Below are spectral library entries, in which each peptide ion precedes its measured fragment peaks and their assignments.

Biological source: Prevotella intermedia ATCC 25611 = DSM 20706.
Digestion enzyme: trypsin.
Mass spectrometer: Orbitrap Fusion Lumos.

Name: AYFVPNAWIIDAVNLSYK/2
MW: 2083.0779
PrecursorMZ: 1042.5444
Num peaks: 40
120.080 47 imm. F
129.102 6 y1-H2O
136.075 14 imm. Y
147.112 7 y1
178.244 11
207.112 34 a2
212.102 22 PN internal
219.149 13
235.107 100 b2
283.140 45 PNA internal
297.155 5
310.176 7 y2
337.154 13
372.167 6 NAW internal
382.176 55 b3
397.208 12 y3
424.197 5
441.223 12
452.192 5
469.219 20 PNAW internal
510.293 5 y4
513.267 6
554.308 8
582.302 11 PNAWI internal
614.350 8
624.334 18 y5
695.383 7 PNAWII internal
723.402 8 y6
794.442 16 y7
810.418 7
827.465 4
881.449 5
909.466 18 y8
1022.552 20 y9
1135.635 13 y10
1136.637 16 y10+i
1321.714 10 y11
1323.711 5
1392.744 5 y12
1603.846 24 y14
Confidence in the match: high, 99%

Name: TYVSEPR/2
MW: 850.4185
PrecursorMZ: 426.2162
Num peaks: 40
74.060 3 a1
84.080 9
85.789 2
86.096 9
101.070 8
110.071 6
112.087 2 imm. R-NH3
115.086 4
116.070 2
120.080 9
129.102 14
130.086 7
133.043 3
136.075 36 imm. Y
147.112 7
175.119 13 y1
192.102 6
193.097 5
230.059 3
230.149 3
235.144 6
237.123 100 a2
255.145 18 y2-NH3
265.118 18 b2
272.172 53 y2
283.144 6
312.178 4
343.172 12
353.218 2
462.246 4
488.247 29 y4
531.776 2
540.289 4
569.307 2 y5-H2O
587.315 61 y5
601.345 2
650.697 2
687.358 4
750.374 4 y6
846.409 3
Confidence in the match: high, 99%

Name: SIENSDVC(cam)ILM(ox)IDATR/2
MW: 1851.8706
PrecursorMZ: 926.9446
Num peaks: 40
129.102 30
136.075 25
147.113 24
155.118 16
173.128 100 a2
175.119 39 y1
201.123 50 b2
202.082 14 NS internal
226.082 24
313.115 13
317.109 14 NSD internal
330.166 13 b3
333.156 20
343.161 31
347.204 46 y3
357.177 17 IEN internal
428.141 22
456.245 13
462.231 29 y4
468.209 12
575.315 29 y5
658.354 28 y6-CH4SO
722.352 27 y6
771.437 59 y7-CH4SO
835.435 40 y7
884.520 28 y8-CH4SO
948.519 31 y8
1044.550 93 y9-CH4SO
1108.551 68 y9
1143.619 44 y10-CH4SO
1155.606 14
1207.616 25 y10
1219.606 12
1224.625 15
1258.644 33 y11-CH4SO
1284.652 15
1322.646 21 y11
1345.682 25 y12-CH4SO
1459.721 19 y13-CH4SO
1588.769 13 y14-CH4SO
Confidence in the match: high, 99%